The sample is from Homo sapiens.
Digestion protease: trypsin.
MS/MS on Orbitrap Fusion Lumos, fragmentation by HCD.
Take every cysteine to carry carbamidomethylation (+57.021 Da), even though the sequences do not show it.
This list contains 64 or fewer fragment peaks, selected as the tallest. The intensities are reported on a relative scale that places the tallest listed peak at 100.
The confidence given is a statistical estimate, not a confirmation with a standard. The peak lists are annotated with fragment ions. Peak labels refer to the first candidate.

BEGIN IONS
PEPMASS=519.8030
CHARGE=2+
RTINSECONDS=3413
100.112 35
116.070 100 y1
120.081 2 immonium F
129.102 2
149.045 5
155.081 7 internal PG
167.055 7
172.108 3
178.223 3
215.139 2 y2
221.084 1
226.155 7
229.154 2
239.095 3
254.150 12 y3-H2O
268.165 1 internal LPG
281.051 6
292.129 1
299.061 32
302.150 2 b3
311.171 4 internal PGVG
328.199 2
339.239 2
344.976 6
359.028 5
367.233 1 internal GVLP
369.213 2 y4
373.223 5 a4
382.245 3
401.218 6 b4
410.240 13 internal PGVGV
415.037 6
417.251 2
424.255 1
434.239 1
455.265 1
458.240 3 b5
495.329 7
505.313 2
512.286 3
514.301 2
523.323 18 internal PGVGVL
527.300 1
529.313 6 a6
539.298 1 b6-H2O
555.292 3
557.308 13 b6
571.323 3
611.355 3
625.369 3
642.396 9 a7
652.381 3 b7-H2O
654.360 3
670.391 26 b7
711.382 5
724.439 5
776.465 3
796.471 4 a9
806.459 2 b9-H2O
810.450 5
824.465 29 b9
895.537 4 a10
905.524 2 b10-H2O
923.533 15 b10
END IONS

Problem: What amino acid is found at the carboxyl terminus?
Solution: P, proline.

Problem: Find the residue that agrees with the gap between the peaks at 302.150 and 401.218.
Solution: A residue mass of 99.068, that of valine (V), matches the observed gap of 99.068.

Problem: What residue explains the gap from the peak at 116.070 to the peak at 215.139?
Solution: The gap is 99.069, which matches valine (V), residue mass 99.068.

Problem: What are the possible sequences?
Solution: FPGVGVLPGVP
Est. probability: 99%
Close rivals: -

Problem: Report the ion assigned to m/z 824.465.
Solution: The signal at m/z 824.465 is annotated b9: the first 9 residues (FPGVGVLPG), charge 1+.

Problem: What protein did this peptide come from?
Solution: Elastin (ELN, P15502), residues 160 to 170.

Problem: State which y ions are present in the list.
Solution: y1, y2 and y4.

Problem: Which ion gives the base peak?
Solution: m/z 116.070, ion y1, the last residue (P), charge 1+.